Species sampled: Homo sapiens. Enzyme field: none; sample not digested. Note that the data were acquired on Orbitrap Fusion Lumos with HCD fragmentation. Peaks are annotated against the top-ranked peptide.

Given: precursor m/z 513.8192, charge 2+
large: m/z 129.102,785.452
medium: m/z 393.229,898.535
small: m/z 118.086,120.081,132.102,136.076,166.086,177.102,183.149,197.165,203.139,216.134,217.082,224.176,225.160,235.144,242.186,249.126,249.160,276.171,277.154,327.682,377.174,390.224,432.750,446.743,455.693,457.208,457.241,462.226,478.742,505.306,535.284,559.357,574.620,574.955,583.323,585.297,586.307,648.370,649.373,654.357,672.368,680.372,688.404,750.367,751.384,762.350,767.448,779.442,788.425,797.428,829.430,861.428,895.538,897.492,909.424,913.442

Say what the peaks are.
132.10 y1, 203.14 y2, 224.18 b2-H2O, 225.16 b2-NH3, 242.19 b2, 393.23 y7^2, 505.31 parent-NH3^2, 559.36 y5, 583.32 int. PERVT, 654.36 int. PERVTA, 688.40 y6, 767.45 y7-H2O, 785.45 y7, 895.54 b8, 898.54 y8

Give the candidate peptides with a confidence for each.
1) KLPERVTAL (90%)
2) KLPEASRIL (5%)

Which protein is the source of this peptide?
Probable E3 ubiquitin-protein ligase HERC1 (HERC1, Q15751), residues 4175 to 4183.

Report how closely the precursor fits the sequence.
Error in ppm: +0.5 (calculated m/z 513.8189).